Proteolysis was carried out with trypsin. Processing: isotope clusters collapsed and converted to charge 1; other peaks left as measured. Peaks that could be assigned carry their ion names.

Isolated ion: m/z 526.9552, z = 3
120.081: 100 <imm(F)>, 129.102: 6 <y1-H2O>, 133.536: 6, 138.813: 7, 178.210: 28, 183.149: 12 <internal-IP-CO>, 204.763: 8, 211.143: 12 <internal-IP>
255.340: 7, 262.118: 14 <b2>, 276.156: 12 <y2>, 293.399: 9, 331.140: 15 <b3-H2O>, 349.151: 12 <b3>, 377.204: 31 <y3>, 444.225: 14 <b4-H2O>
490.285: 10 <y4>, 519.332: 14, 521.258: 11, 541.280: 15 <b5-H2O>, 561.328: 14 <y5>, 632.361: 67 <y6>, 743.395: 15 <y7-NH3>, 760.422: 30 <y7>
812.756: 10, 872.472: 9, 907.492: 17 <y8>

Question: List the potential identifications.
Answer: FNSIPIFQAAITEK (99%)